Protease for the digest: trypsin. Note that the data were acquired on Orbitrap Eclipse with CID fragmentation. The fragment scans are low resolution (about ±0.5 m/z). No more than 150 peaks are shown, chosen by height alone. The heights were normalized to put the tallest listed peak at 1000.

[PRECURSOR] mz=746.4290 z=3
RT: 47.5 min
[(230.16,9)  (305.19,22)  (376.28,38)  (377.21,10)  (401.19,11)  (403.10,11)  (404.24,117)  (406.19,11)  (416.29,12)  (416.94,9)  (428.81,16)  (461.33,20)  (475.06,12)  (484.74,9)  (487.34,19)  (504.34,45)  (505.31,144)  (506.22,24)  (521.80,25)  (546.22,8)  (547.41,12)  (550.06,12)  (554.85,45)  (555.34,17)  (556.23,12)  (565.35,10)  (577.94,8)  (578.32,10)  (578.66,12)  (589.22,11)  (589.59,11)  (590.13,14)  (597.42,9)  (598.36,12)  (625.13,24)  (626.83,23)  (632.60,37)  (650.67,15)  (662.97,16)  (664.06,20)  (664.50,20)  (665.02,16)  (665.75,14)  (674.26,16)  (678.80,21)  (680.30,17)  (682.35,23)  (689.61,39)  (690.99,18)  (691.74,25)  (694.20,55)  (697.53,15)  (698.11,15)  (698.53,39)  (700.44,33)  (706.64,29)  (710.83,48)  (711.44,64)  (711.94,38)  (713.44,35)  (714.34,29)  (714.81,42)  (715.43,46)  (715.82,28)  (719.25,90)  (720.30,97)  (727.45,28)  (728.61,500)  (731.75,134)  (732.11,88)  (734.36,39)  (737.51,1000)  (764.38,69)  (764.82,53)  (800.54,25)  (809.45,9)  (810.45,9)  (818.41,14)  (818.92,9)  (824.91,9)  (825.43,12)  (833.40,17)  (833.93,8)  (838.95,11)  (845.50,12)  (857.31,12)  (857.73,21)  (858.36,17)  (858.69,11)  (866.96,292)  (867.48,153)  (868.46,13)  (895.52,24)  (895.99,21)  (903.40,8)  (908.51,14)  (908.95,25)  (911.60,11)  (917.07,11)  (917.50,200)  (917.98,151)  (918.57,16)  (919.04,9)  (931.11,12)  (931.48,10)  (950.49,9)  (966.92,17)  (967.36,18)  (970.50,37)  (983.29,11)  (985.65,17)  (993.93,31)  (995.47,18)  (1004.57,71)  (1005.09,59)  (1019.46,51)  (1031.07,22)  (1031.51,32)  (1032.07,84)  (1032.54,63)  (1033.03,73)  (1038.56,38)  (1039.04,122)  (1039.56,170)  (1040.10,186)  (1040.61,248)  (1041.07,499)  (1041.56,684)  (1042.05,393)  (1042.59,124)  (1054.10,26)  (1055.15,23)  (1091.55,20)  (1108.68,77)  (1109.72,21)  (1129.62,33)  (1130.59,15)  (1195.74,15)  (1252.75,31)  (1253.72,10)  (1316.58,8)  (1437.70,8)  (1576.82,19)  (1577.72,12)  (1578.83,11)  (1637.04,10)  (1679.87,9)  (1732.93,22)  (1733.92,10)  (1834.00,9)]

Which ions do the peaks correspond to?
[(376.28, "a1"), (404.24, "b1"), (505.31, "b2"), (506.22, "b2 isotope"), (521.80, "b8++"), (554.85, "y7++"), (626.83, "y9++"), (714.81, "b12++"), (719.25, "y11++"), (800.54, "b5"), (866.96, "y14++"), (917.50, "y15++"), (1032.07, "b15++"), (1108.68, "y7"), (1109.72, "y7 isotope"), (1129.62, "b9"), (1130.59, "b9 isotope"), (1252.75, "y9"), (1253.72, "y9 isotope"), (1732.93, "y14"), (1733.92, "y14 isotope")]

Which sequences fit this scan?
  (tmtpro)-VTPPTGQGSPTTK(tmtpro)TTR (prob. 0.99)

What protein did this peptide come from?
Amine oxidase (KY5_6313, A0A291QHY4), residues 276 to 291.

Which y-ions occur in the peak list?
y7, y9, y11, y14 and y15.

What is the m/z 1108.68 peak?
The ion y7 gives the peak at m/z 1108.68; it corresponds to the last 7 residues (PTTKTTR), charge 1+.

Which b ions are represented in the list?
b1, b2, b5, b8, b9, b12 and b15.